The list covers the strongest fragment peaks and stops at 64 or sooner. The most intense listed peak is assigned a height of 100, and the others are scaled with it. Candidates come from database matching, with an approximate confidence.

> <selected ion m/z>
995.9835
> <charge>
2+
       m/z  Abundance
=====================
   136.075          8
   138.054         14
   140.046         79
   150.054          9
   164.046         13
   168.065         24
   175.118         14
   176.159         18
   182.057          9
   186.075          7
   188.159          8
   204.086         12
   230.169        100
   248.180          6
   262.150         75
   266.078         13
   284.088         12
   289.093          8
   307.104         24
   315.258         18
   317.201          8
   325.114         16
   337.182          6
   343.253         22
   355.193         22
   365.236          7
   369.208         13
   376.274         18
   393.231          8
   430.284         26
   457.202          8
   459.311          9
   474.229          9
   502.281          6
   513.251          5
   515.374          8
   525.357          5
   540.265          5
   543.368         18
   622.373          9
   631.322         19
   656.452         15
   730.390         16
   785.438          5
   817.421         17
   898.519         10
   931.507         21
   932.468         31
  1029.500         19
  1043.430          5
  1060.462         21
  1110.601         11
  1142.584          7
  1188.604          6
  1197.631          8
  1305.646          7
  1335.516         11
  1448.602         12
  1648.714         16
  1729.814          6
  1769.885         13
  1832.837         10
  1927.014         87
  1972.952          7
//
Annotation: 175.12 [y1]; 230.17 [tag ion]; 262.15 [y2]; 315.26 [a1]; 343.25 [b1]; 430.28 [b2]; 457.20 [y4-NH3]; 474.23 [y4]; 515.37 [a3]; 525.36 [b3-H2O]; 543.37 [b3]; 656.45 [b4]; 931.51 [b6]; 1043.43 [y9-NH3]; 1060.46 [y9]; 1188.60 [b8]; 1335.52 [y11]; 1448.60 [y12]; 1648.71 [y14]; 1729.81 [b13]
First choice: [TMT6plex]-ISIIC[Carbamidomethyl]DQENNTPDSR
Match confidence: very high
Not ruled out: nothing close
Chemical formula: C78[13C]4H136N23[15N]O31S
Calculated monoisotopic mass: 1989.9629 Da
Mass error: -5.2 ppm
Matched intensity: 39%
Bond coverage: 9 of 14
Protein match: Intraflagellar transport protein 140 homolog (NEMVEDRAFT_v1g122551, A7SLF0)
Residues: 375-389
Stretches of unproven order: C5-D6, Q7-E8, N9-T11, P12-D13

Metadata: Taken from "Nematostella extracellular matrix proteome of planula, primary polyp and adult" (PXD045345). Material from Nematostella vectensis was analysed. Sample conditions: material: decellularized mesoglea (extracellular matrix). Protease used: trypsin. Instrument used: Q Exactive.